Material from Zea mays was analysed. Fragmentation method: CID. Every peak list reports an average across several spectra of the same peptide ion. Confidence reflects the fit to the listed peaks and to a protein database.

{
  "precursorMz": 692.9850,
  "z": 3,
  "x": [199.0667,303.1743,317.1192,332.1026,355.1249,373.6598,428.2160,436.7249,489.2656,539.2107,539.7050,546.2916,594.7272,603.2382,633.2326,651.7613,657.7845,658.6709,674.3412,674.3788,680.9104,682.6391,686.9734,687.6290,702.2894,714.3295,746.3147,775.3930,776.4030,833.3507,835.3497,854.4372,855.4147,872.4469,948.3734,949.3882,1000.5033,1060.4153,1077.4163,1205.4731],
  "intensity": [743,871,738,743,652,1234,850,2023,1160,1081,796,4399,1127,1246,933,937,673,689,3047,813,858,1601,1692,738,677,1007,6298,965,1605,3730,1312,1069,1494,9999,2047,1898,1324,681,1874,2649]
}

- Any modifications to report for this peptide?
  Yes. Modification entry: carbamidomethylation on C5.

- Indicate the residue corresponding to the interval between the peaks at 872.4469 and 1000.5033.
  Difference 128.0564, in line with glutamine (Q) (residue mass 128.0586).

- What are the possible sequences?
  1) HSTFC(+57.02)LSDEQPTQGSVQR (confident)

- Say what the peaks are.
  872.4469 is y8, 746.3147 is b6, 546.2916 is y5, 833.3507 is b7, 674.3412 is y6, 1205.4731 is b10, 948.3734 is b8, 436.7249 is y8^2, 949.3882 is b8 iso1, 1077.4163 is b9, 686.9734 is precursor-H2O^3, 855.4147 is y8-NH3, 1000.5033 is y9, 603.2382 is b10^2, 373.6598 is b6^2, 489.2656 is y4, 594.7272 is b10-NH3^2, 539.2107 is b9^2, 854.4372 is y8-H2O, 714.3295 is y13-NH3^2, 775.3930 is y7, 651.7613 is b11^2, 633.2326 is b5, 303.1743 is y2, 428.2160 is y8-NH3^2, 539.7050 is b9^2 iso1, 332.1026 is int. SDE, 317.1192 is b5^2, 702.2894 is b12^2, 657.7845 is y12-NH3^2

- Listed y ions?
  y2, y4, y5, y6, y7, y8 and y9.

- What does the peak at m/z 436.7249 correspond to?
  Ion y8^2 is the peak at m/z 436.7249: the last 8 residues (PTQGSVQR), charge 2+.